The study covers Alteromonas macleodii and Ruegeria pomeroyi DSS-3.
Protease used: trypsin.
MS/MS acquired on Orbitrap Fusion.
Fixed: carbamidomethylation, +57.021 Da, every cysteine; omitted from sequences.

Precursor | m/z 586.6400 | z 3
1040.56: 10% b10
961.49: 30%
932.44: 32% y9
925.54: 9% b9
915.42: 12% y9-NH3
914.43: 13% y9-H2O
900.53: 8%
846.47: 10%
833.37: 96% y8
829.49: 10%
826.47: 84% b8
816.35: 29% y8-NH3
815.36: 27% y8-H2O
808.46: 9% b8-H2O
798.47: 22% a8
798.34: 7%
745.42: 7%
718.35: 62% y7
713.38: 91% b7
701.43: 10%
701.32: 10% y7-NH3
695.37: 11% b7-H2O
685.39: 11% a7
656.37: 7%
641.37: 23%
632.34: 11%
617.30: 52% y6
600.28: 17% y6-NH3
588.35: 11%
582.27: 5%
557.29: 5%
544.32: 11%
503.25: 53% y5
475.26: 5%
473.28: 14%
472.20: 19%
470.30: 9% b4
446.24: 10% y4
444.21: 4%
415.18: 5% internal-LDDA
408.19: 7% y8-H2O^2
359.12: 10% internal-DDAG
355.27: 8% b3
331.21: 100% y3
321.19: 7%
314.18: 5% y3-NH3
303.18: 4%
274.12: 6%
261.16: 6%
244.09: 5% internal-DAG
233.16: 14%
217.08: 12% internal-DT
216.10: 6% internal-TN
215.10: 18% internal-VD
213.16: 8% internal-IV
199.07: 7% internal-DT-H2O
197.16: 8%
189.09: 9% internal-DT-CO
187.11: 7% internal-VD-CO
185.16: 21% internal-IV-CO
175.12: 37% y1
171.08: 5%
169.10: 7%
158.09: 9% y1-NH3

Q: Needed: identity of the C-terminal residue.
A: Residue: arginine (R).

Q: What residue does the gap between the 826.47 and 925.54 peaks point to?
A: Peak-to-peak difference 99.07; matches valine (V), residue mass 99.07.

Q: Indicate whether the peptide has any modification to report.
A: No, none.

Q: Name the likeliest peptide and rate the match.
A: KLLDDAGIVDTNGDGVR - 0.99
Probably co-isolated: LFLAHEDCEPAGLGAR, charge 3, m/z 585.95; its peaks: 261.16: b2 | 303.18: y3 | 473.28: y5 | 544.32: y6 | 641.37: y7